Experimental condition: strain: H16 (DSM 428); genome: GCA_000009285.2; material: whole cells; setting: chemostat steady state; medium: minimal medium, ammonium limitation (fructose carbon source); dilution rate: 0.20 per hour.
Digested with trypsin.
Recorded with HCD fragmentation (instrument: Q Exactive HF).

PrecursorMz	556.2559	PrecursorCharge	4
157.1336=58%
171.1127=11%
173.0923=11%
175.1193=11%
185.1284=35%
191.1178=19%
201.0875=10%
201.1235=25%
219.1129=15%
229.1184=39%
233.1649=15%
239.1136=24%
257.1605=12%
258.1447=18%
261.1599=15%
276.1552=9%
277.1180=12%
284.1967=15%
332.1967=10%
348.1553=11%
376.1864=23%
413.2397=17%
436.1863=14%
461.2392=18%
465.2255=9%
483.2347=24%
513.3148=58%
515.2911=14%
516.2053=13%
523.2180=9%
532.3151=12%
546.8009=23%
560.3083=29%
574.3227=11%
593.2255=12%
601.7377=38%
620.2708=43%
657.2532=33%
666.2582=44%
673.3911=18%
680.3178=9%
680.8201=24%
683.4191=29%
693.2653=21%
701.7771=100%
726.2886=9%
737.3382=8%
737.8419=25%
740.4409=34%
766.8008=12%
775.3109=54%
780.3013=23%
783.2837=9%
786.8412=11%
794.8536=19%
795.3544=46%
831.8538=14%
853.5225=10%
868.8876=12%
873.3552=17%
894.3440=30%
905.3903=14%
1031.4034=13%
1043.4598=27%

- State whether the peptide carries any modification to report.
  Yes. What should be reported: carbamidomethylation on C14 and carbamidomethylation on C17.

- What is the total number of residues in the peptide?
  Length: 19 residues.

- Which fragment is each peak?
  701.7771 y12++, 157.1336 a2, 775.3109 y13++, 666.2582 y11++, 620.2708 y5, 229.1184 int(VE), 601.7377 y10++, 185.1284 b2, 657.2532 y11-H2O++, 894.3440 y7, 560.3083 b5, 201.1235 int(VE-CO), 780.3013 y6, 376.1864 int(VEF), 693.2653 y12-NH3++, 191.1178 int(FA-CO), 258.1447 y2-H2O, 461.2392 int(LFAE), 673.3911 b6, 413.2397 b4, 219.1129 int(FA), 284.1967 b3, 233.1649 int(FL-CO), 261.1599 int(FL), 436.1863 y3, 905.3903 y15++, 831.8538 y14++, 1031.4034 y8, 516.2053 y8++, 277.1180 int(EF), 532.3151 a5, 766.8008 y13-NH3++, 593.2255 y10-NH3++, 173.0923 int(AE-CO), 348.1553 int(FAE), 332.1967 int(LFA), 201.0875 int(AE), 276.1552 y2, 523.2180 y4

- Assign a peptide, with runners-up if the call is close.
  ALVEFLFAEGNHNC[Carbamidomethyl]PSC[Carbamidomethyl]EK
How sure: 99%
Looks chimeric with: C[Carbamidomethyl]EHVAEFLGIPLQR [z=3] - 175.1193 y1, 513.3148 y4, 683.4191 y6, 726.2886 b6, 873.3552 b7, 1043.4598 b9